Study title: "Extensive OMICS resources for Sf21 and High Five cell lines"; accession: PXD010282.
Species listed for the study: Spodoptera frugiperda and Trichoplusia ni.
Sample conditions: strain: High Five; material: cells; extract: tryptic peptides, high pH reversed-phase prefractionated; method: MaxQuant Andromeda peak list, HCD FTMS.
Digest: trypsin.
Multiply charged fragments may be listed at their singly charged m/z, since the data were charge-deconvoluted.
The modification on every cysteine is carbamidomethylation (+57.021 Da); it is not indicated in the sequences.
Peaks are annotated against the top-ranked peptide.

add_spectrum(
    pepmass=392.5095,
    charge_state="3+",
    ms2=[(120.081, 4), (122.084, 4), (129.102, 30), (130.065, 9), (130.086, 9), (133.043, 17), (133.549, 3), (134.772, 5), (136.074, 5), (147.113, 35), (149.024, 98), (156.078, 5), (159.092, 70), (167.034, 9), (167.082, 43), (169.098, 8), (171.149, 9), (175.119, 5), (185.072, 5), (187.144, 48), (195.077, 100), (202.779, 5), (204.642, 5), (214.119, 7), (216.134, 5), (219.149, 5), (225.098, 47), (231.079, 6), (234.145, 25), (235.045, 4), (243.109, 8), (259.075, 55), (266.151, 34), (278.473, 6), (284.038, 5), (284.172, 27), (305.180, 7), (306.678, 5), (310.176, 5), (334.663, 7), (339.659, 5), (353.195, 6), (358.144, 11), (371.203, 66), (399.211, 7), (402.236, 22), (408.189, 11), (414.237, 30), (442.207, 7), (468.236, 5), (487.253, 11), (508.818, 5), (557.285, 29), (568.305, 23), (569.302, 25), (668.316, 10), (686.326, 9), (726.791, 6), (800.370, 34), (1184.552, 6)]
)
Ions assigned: 129.102 y1-H2O; 130.086 y1-NH3; 147.113 y1; 159.092 W immonium; 259.075 b2-H2O; 284.172 y2; 334.663 y5-H2O++; 353.195 y3-H2O; 358.144 b3-H2O; 371.203 y3; 557.285 y4; 668.316 y5-H2O; 686.326 y5; 800.370 y6
What it could be:
* EM[Oxidation]VNEWSHK	secure
Mass error: -0.9 ppm | Matched intensity: 36% | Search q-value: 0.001